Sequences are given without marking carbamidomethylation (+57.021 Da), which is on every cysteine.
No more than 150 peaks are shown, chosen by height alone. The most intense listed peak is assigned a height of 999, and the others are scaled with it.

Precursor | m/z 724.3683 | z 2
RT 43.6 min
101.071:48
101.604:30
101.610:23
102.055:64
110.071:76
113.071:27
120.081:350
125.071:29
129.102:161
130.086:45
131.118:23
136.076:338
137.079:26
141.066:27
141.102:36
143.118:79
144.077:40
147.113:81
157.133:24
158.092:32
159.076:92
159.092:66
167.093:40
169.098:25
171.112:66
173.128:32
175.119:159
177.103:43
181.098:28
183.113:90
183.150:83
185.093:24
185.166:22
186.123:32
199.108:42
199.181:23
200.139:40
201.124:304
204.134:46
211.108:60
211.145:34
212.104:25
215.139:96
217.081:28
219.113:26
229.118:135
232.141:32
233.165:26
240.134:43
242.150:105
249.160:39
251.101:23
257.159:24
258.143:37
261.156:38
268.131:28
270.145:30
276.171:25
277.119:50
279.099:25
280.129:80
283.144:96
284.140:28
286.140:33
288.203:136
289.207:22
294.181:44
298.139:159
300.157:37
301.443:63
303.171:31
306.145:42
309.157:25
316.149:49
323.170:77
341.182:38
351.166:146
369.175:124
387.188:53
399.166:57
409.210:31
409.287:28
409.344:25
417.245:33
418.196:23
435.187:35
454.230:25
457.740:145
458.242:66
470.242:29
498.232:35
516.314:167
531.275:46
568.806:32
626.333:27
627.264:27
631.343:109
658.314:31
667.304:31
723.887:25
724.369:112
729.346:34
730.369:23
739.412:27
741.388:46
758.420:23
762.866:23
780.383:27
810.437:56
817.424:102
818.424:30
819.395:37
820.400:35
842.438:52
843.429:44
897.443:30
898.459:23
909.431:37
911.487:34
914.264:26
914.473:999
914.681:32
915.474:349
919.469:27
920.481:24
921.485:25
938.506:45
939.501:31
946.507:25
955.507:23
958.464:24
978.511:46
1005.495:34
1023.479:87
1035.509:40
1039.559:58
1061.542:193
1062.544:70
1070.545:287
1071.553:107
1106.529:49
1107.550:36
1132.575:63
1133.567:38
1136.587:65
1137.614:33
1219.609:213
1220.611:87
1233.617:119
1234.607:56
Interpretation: EVSAFPWDVEIR
Assignment confidence: probable, 90%
Chemical formula: C67H98N16O20; Precursor mass error: +5.3 ppm; Explained intensity: 49%; Backbone bonds with an ion: 10 of 11; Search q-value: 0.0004; Observed mass: 1446.722 Da; Order not shown by the fragments: E1-V2
Fragment assignments:
* 102.055 = a1
* 120.081 = imm. F
* 141.066 = internal SA-18
* 158.092 = y1-17
* 159.076 = internal SA
* 159.092 = imm. W
* 175.119 = y1
* 201.124 = a2
* 211.108 = b2-18
* 219.113 = internal AF
* 229.118 = b2
* 240.134 = internal VSA-18
* 258.143 = internal VSA
* 284.140 = internal PW
* 288.203 = y2
* 289.207 = y2 M+1
* 298.139 = b3-18
* 306.145 = internal SAF
* 316.149 = b3
* 369.175 = b4-18
* 387.188 = b4
* 399.166 = internal PWD
* 409.210 = y6^2
* 417.245 = y3
* 457.740 = y7^2
* 458.242 = y7^2 M+1
* 498.232 = internal PWDV
* 516.314 = y4
* 531.275 = y8^2
* 631.343 = y5
* 724.369 = precursor^2
* 817.424 = y6
* 818.424 = y6 M+1
* 897.443 = y7-17
* 914.473 = y7
* 915.474 = y7 M+1
* 1061.542 = y8
* 1062.544 = y8 M+1
* 1132.575 = y9
* 1219.609 = y10
* 1220.611 = y10 M+1

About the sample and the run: Sample organism: Equus caballus. The sample: material: embryo (conceptus). The proteins had been digested by trypsin. Instrument: Q Exactive HF; fragmentation: HCD.